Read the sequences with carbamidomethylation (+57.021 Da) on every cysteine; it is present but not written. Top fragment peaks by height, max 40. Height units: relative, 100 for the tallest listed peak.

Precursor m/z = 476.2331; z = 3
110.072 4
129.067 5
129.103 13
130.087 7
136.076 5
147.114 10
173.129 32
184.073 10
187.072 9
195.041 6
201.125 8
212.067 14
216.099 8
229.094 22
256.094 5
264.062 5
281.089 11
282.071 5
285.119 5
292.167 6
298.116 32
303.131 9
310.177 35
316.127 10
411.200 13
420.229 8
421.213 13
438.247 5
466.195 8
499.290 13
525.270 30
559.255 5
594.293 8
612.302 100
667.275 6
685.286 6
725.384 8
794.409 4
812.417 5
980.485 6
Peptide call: NNSIGESLSSQYK
Match confidence: secure, 99%
Modifications: none | Mass error: +2.7 ppm | Bond coverage: 8 of 12 | Source protein: Transmembrane protein 200A (TMEM200A, Q86VY9) | Residues: 348-360 | Organism: Homo sapiens | Precursor neutral mass: 1425.677 Da
Ion assignments:
129.103	y(1)-H2O
130.087	y(1)-NH3
136.076	Y immonium
147.114	y(1)
173.129	int SI-CO
187.072	int GE
201.125	int SI
212.067	b(2)-NH3
216.099	int SQ
229.094	b(2)
285.119	int SSQ-H2O
292.167	y(2)-H2O
298.116	b(3)-H2O
303.131	int SSQ
310.177	y(2)
316.127	b(3)
411.200	b(4)-H2O
420.229	y(3)-H2O
421.213	y(3)-NH3
466.195	int SSQY
525.270	y(4)
594.293	y(5)-H2O
612.302	y(5)
685.286	b(7)-NH3
725.384	y(6)
794.409	y(7)-H2O
812.417	y(7)

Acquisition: The sample derives from Homo sapiens. Protease: trypsin. Ions fragmented via HCD.